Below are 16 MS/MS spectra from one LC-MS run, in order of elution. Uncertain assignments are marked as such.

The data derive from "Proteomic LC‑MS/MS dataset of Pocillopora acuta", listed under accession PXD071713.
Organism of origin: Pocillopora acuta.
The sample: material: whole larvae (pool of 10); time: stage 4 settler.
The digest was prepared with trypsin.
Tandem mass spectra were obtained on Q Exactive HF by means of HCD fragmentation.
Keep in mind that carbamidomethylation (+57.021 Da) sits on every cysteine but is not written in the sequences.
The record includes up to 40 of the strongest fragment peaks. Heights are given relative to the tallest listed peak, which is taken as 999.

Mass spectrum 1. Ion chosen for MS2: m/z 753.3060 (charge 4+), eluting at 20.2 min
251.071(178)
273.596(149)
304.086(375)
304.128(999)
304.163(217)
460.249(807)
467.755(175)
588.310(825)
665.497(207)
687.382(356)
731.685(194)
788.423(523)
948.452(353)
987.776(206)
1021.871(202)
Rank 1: YCHCFNSCGKDQTEDGTCTVQGLDR as its M+2 isotope - low; else YCHCFN[Deamidated]SCGKDQTEDGTCTVQGLDR as its M+1 isotope - very low
The 1 Da shift has two readings: isotope or deamidation.
Annotation under the best match:
- 460.249: y4+
- 588.310: y5+
- 687.382: y6+
- 788.423: y7+
- 948.452: y8+
- 1021.871: b17-H2O++

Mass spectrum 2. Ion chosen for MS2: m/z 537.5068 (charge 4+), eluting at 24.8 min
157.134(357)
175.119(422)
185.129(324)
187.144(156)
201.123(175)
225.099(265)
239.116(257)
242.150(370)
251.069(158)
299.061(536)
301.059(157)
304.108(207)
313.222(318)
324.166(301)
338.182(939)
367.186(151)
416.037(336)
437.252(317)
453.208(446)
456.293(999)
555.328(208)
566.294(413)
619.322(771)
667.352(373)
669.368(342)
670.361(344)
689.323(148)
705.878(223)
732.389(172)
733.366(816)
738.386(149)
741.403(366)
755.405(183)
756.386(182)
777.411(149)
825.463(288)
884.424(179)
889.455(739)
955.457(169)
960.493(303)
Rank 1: HTLAWTEHNTGETTLDYR as its M+2 isotope - high
PTMs: none | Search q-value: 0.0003
Annotation:
- 175.119: y1+
- 338.182: y2+
- 453.208: y3+
- 566.294: y4+
- 667.352: y5+
- 239.116: b2+
- 689.323: b12++

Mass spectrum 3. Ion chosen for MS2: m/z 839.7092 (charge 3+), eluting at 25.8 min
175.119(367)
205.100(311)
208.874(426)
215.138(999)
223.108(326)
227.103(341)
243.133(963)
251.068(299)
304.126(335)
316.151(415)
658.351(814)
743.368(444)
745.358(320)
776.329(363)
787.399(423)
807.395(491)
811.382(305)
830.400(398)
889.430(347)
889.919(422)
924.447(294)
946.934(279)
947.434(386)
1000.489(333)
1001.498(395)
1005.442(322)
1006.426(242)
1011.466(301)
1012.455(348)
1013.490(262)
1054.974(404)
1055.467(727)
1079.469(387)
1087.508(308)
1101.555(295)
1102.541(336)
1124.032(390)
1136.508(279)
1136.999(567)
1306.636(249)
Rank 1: LEYSEDGVSFHYYHEPGQSAAK as its M+3 isotope - high
PTMs: none | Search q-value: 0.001
Annotation:
- 658.351: y7+
- 787.399: y8+
- 924.447: y9+
- 1087.508: y10+
- 811.382: y14++
- 889.430: y16++
- 946.934: y17++
- 1011.466: y18++
- 1054.974: y19++
- 1136.508: y20++
- 243.133: b2+
- 776.329: b7-H2O+
- 215.138: a2+
- 947.434: y17++ iso1
- 1055.467: y19++ iso1

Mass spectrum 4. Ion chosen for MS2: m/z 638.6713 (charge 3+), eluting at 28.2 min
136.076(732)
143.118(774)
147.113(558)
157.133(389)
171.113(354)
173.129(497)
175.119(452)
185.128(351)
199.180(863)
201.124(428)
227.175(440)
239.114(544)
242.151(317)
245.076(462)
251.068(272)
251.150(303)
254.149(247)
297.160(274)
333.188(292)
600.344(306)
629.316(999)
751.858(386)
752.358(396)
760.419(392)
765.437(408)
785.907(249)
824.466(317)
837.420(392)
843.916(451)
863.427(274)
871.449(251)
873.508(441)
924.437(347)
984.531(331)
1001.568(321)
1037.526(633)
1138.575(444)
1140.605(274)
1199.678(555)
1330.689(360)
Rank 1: LIALSCDGVESHKGWIK as its M+1 isotope - moderate
Annotation:
- 147.113: y1+
- 984.531: y8+
- 751.858: y13++
- 843.916: y15++
- 227.175: b2+
- 199.180: a2+
- 752.358: y13++ iso1

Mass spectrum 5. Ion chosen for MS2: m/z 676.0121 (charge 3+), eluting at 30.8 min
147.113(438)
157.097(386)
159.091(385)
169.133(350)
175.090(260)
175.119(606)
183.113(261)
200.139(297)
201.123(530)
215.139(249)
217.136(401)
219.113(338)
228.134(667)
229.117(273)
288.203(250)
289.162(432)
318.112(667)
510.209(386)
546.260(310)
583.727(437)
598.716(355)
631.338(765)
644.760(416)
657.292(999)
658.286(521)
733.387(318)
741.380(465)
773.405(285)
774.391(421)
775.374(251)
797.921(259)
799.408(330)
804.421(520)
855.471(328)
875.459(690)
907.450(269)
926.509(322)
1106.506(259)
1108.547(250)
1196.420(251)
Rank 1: MADLLGYPTHASHITELR as its M+1 isotope - high
PTMs: none | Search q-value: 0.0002
Annotation:
- 175.119: y1+
- 288.203: y2+
- 855.471: y7+
- 926.509: y8+
- 631.338: y11++
- 741.380: y13++
- 797.921: y14++
- 318.112: b3+
- 175.090: a2+

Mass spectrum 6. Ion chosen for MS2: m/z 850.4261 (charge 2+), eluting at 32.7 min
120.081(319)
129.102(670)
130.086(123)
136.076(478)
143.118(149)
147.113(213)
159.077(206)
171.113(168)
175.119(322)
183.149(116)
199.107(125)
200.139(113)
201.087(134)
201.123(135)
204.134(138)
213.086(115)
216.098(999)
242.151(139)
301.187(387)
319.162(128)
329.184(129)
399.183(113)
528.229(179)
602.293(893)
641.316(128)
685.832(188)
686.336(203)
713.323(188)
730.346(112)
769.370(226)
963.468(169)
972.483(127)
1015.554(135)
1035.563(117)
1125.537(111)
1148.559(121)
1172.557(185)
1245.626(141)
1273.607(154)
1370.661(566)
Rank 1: SAGLPTAEEIQPWDGK as its M+1 isotope - very high
PTMs: none | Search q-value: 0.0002
Annotation:
- 147.113: y1+
- 204.134: y2+
- 319.162: y3+
- 602.293: y5+
- 730.346: y6+
- 972.483: y8+
- 1172.557: y10+
- 1273.607: y11+
- 1370.661: y12+
- 685.832: y12++
- 159.077: b2+
- 216.098: b3+
- 329.184: b4+
- 129.102: y1-H2O+
- 130.086: y1-NH3+
- 713.323: y6-NH3+
- 301.187: a4+
- 143.118: int GL-CO
- 171.113: int GL
- 199.107: int PT
- 201.087: int AE
- 242.151: int IQ
- 528.229: int PTAEE
- 641.316: int PTAEEI
- 686.336: y12++ iso1

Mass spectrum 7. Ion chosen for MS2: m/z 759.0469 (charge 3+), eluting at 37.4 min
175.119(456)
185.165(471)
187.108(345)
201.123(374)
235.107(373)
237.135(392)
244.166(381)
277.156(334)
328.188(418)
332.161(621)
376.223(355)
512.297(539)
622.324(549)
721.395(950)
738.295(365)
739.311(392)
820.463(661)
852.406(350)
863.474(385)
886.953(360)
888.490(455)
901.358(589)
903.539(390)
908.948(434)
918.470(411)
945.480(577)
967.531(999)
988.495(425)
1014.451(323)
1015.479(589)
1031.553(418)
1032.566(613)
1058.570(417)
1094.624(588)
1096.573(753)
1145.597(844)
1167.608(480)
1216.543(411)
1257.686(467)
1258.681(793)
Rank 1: VHEADGEYILSIDELHIYR as its M+3 isotope - very high
PTMs: none | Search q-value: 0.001 | Source protein: Uncharacterized protein (PMEA_00028557, A0AAU9VZM7)
Annotation:
- 175.119: y1+
- 945.480: y7+
- 1058.570: y8+
- 1145.597: y9+
- 1258.681: y10+
- 918.470: y15++
- 237.135: b2+
- 1014.451: b9+

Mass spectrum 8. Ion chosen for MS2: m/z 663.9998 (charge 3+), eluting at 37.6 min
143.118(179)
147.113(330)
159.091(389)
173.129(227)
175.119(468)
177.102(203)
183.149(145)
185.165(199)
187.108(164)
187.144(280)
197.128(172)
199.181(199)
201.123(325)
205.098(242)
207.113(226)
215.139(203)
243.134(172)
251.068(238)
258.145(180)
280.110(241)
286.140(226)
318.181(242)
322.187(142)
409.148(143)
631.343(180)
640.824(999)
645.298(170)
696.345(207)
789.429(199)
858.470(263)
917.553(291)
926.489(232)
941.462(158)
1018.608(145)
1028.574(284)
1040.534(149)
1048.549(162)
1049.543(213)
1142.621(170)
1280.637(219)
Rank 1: GFLVYEPGAEHAELMLGR as its M+1 isotope - high
PTMs: none | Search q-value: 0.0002
Annotation:
- 175.119: y1+
- 789.429: y7+
- 926.489: y8+
- 1280.637: y12+
- 640.824: y12++
- 205.098: b2+
- 318.181: b3+
- 696.345: y13-H2O++
- 177.102: a2+

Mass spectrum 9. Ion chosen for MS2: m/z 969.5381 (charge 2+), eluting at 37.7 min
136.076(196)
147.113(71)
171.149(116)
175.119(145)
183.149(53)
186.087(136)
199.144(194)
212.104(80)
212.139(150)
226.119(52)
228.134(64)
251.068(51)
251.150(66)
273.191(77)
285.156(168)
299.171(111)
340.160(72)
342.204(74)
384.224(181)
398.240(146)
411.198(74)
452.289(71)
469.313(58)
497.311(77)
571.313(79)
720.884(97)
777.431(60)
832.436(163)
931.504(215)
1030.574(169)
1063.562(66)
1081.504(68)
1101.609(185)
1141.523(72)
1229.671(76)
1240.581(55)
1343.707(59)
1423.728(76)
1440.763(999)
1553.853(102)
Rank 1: VVGQLPNQAVVNMEVIAR as its M+1 isotope - very high
PTMs: none | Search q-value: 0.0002 | Source protein: Uncharacterized protein (PMEA_00028557, A0AAU9VZM7)
Annotation:
- 175.119: y1+
- 832.436: y7+
- 931.504: y8+
- 1030.574: y9+
- 1101.609: y10+
- 1229.671: y11+
- 1343.707: y12+
- 1440.763: y13+
- 720.884: y13++
- 1553.853: y14+
- 777.431: y14++
- 199.144: b2+
- 384.224: b4+
- 497.311: b5+
- 1423.728: y13-NH3+
- 171.149: a2+
- 469.313: a5+
- 186.087: int GQ
- 212.104: int PN
- 285.156: int VGQ
- 299.171: int GQL
- 340.160: int PNQ
- 342.204: int EVI
- 398.240: int VGQL
- 411.198: int PNQA

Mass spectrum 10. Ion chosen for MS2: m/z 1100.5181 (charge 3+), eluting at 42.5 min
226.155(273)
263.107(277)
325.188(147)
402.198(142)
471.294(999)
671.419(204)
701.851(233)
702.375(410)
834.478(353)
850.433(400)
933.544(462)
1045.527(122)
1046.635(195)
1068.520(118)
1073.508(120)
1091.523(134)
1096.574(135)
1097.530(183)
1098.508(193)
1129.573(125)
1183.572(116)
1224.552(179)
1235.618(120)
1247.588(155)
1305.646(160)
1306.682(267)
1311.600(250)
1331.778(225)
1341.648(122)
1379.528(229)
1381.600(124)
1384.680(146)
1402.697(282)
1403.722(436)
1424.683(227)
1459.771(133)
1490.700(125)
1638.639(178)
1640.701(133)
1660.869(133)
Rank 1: NDDSGM[Oxidation]VYHCLACVSNQGDLIVYSIPNLK as its M+1 isotope - high
PTMs: oxidation on M6 | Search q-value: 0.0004
Annotation:
- 471.294: y4+
- 671.419: y6+
- 834.478: y7+
- 933.544: y8+
- 1046.635: y9+
- 1331.778: y12+
- 1660.869: y15+
- 1379.528: b12+
- 1638.639: b14+
- 325.188: int IPN

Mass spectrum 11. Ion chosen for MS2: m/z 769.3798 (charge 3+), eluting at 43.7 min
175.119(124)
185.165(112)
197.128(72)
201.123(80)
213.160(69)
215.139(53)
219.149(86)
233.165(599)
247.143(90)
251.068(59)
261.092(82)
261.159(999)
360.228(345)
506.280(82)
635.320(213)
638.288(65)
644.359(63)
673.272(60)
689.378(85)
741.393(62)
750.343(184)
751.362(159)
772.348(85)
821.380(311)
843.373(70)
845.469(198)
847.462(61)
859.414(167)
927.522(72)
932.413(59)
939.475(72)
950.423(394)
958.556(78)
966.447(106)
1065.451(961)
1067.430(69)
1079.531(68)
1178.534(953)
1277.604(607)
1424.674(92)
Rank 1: HVECFVAEQNMIGVAMGLAAR as its M+3 isotope - high
PTMs: only the fixed ones | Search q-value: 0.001
Annotation:
- 175.119: y1+
- 689.378: y7+
- 845.469: y9+
- 958.556: y10+
- 673.272: b5+
- 772.348: b6+
- 843.373: b7+

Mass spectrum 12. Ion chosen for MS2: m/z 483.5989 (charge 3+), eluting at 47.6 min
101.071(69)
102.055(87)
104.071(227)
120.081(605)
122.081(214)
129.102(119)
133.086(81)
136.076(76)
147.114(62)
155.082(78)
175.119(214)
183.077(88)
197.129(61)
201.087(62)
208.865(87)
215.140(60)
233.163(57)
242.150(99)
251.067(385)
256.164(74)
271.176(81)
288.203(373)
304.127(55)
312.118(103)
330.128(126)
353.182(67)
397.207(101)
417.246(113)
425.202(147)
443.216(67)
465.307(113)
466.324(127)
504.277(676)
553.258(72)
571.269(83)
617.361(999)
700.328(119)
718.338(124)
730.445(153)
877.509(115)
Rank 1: EAEIQFILSEIR as its M+1 isotope - very high
PTMs: none | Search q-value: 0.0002
Annotation:
- 175.119: y1+
- 288.203: y2+
- 417.246: y3+
- 504.277: y4+
- 617.361: y5+
- 730.445: y6+
- 877.509: y7+
- 201.087: b2+
- 330.128: b3+
- 443.216: b4+
- 571.269: b5+
- 718.338: b6+
- 271.176: y2-NH3+
- 183.077: b2-H2O+
- 312.118: b3-H2O+
- 425.202: b4-H2O+
- 553.258: b5-H2O+
- 700.328: b6-H2O+
- 102.055: a1+
- 242.150: int IQ
- 101.071: immonium Q
- 120.081: immonium F

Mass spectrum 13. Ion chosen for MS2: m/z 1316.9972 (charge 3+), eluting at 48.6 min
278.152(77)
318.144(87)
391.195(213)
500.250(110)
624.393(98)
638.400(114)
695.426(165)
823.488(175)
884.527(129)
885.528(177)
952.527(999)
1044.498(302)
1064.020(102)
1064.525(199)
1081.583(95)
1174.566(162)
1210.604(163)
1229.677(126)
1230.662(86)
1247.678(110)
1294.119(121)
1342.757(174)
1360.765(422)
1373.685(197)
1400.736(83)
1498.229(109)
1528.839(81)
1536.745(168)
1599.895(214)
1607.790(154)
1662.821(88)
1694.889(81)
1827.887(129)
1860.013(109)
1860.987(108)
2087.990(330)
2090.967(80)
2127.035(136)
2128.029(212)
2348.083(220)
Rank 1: LFIIHAQEPPTIPAAPYPYGYAYYEEWQHLLQK as its M+2 isotope - very high
PTMs: none | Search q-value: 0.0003
Annotation:
- 638.400: y5+
- 1081.583: y8+
- 1373.685: y10+
- 1536.745: y11+
- 1607.790: y12+
- 1827.887: y14+
- 2087.990: y16+
- 1044.498: y16++
- 2348.083: y18+
- 1174.566: y18++
- 1294.119: y21++
- 624.393: b5+
- 695.426: b6+
- 823.488: b7+
- 952.527: b8+
- 1247.678: b11+
- 1360.765: b12+
- 1528.839: b14+
- 1599.895: b15+
- 1860.013: b17+
- 1498.229: b26++
- 1229.677: b11-H2O+
- 1230.662: b11-NH3+
- 1342.757: b12-H2O+
- 318.144: int PYG
- 500.250: int PAAPY

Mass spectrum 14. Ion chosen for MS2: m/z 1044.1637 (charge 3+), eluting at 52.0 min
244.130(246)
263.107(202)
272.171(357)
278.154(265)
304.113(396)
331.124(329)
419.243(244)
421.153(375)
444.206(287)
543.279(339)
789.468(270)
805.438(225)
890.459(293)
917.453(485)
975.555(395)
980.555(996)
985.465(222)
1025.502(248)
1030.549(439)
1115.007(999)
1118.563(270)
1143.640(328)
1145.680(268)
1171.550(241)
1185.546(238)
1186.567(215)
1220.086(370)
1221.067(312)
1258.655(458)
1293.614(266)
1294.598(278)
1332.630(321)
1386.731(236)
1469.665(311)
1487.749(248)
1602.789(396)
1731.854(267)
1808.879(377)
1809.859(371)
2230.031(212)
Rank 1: ASGDLVFPIPYCPELHFSEFSSALADMK as its M+2 isotope - high
PTMs: only the fixed ones | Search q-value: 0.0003
Annotation:
- 278.154: y2+
- 1185.546: y11+
- 1332.630: y12+
- 1469.665: y13+
- 1808.879: y16+
- 1115.007: y19++
- 1171.550: y20++
- 1220.086: y21++
- 1293.614: y22++
- 331.124: b4+
- 444.206: b5+
- 543.279: b6+
- 421.153: int PYC

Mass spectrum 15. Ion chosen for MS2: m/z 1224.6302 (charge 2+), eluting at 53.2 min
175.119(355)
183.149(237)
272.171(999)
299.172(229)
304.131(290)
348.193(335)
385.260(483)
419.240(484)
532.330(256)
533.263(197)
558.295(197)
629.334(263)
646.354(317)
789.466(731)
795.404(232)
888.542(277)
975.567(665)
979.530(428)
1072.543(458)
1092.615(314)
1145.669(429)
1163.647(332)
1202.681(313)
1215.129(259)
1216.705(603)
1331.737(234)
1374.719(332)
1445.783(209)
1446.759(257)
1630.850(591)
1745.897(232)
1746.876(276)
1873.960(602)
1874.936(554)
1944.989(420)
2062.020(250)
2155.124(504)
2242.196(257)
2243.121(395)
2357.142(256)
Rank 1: RVEPATGFVDGDLIESFLDLPR as its M+2 isotope - low
Annotation:
- 175.119: y1+
- 272.171: y2+
- 385.260: y3+
- 1202.681: y10+
- 1374.719: y12+
- 1072.543: b10+
- 2062.020: b19+
- 1215.129: prec-NH3++
- 348.193: int SFL

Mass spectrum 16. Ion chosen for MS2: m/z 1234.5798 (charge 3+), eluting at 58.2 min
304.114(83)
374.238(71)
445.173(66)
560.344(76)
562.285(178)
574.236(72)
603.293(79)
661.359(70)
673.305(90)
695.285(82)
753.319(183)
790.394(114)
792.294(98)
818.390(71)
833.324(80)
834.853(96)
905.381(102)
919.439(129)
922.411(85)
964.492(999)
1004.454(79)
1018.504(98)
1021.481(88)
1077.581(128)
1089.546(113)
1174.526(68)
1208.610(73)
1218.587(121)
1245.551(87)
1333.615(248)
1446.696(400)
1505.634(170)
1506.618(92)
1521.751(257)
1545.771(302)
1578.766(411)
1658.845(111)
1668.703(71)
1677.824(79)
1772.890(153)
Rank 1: SN[Deamidated]EELVKDEEAMEYLLEVGPDTMIPCFSVNLK as its M+1 isotope - high
PTMs: deamidation on N2
Annotation:
- 374.238: y3+
- 560.344: y5+
- 964.492: y8+
- 1077.581: y9+
- 1208.610: y10+
- 1521.751: y13+
- 1578.766: y14+
- 1677.824: y15+
- 574.236: b5+
- 673.305: b6+
- 1174.526: b10+
- 1245.551: b11+
- 1505.634: b13+
- 753.319: b13++
- 1668.703: b14+
- 834.853: b14++
- 1089.546: y19-H2O++
- 304.114: a3+
- 445.173: int PDTM